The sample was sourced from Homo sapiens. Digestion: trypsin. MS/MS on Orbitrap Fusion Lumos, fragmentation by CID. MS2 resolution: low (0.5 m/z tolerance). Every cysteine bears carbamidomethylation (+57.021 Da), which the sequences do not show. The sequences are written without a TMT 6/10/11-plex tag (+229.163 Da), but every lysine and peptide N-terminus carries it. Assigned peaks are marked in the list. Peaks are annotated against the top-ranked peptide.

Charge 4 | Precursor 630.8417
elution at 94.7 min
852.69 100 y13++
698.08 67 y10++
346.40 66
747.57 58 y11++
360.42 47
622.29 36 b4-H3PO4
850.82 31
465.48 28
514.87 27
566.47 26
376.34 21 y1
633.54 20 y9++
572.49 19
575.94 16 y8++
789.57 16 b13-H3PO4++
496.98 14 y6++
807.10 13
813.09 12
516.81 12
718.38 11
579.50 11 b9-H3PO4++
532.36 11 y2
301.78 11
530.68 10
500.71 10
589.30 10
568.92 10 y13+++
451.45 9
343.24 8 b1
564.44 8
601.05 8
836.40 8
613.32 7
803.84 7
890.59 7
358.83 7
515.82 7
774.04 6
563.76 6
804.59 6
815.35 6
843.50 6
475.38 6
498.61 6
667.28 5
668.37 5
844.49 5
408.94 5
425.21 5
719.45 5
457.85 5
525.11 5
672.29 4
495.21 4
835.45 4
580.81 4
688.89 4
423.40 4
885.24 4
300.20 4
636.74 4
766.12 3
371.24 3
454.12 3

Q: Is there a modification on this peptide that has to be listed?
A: Yes, the peptide carries phosphorylation on S4.

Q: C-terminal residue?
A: Lysine (K).

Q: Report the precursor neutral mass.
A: Taking the proton mass 1.00728 off the m/z and then multiplying by 4 gives 2519.338 Da.

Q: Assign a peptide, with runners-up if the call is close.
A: LPLS(+79.97)PPLVEDSAFEPSRK (almost certain)

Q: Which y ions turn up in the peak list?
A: y1, y2, y6, y8, y9, y10, y11 and y13.

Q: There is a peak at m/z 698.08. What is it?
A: m/z 698.08 is assigned as y10++, that is, the last 10 residues (EDSAFEPSRK), charge 2+.